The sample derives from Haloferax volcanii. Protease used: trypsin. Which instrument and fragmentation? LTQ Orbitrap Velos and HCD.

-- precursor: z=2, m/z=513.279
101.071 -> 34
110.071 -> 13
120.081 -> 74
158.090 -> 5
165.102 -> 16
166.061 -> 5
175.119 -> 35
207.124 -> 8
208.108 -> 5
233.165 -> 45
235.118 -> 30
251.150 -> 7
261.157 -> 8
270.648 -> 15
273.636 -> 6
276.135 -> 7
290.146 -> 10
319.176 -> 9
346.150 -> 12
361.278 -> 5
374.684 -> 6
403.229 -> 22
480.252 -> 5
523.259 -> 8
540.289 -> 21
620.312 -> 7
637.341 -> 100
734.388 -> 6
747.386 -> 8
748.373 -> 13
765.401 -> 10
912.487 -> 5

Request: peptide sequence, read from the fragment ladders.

The precursor appears at m/z 513.279 with charge 2+; its neutral mass is 1024.543 Da.

y series | from C-terminus | start H2O + H+ (19.018):
y1 175.119: +156.101 = R
y2 290.146: +115.027 = D
y3 403.229: +113.083 = L/I
y4 540.289: +137.060 = H
y5 637.341: +97.052 = P
y6 765.401: +128.060 = Q
MH+ exceeds the last y ion by 260.15, corresponding to perhaps F + L/I (order unknown)

From these steps alone: [260.15 Da]QPHLDR. L stands for leucine or isoleucine, which have the same mass.

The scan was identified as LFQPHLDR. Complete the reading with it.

260.15: LF, 260.152 by calculation
Its calculated mass is 1024.545 Da, and the precursor gives 1024.543.

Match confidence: almost certain
Interpreted peaks: immonium Q 101.071; immonium H 110.071; immonium F 120.081; y1-NH3 158.090; y1 175.119; int(PH-CO) 207.124; a2 233.165; int(PH) 235.118; int(HL) 251.150; b2 261.157; y4²⁺ 270.648; int(FQ) 276.135; y2 290.146; y5²⁺ 319.176; y3 403.229; y4-NH3 523.259; y4 540.289; y5-NH3 620.312; y5 637.341; y6-H2O 747.386; y6-NH3 748.373; y6 765.401